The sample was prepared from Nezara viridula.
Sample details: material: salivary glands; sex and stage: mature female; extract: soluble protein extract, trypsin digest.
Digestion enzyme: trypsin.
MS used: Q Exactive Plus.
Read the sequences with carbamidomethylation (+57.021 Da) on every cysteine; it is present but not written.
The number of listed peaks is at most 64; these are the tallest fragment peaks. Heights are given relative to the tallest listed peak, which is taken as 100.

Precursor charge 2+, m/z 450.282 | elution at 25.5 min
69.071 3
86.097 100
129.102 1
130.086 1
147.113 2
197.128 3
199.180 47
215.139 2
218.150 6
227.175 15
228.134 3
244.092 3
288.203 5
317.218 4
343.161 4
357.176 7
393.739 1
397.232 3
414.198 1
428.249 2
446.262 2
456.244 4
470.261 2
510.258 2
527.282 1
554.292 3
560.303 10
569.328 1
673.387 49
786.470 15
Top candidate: ILLNEVAK (confident, 99%)
PTMs: none; Formula: C41H74N10O12; Calculated mass: 898.5488 Da; Intensity explained: 92%; Cleavages seen: 7 of 7; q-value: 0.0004; Protein match: Neuropeptide (NEZAVI_LOCUS15863, A0A9P0HVU8); Residues: 226-233; Observed mass: 898.549 Da
Peaks accounted for: imm. L/I 86.10 | y1-H2O+ 129.10 | y1-NH3+ 130.09 | y1+ 147.11 | a2+ 199.18 | y2+ 218.15 | b2+ 227.18 | int LN 228.13 | int NE 244.09 | y3+ 317.22 | int NEV 343.16 | int LNE 357.18 | y7++ 393.74 | int NEVA 414.20 | y4-H2O+ 428.25 | y4+ 446.26 | int LNEV 456.24 | int LLNE 470.26 | y5+ 560.30 | y6+ 673.39 | y7+ 786.47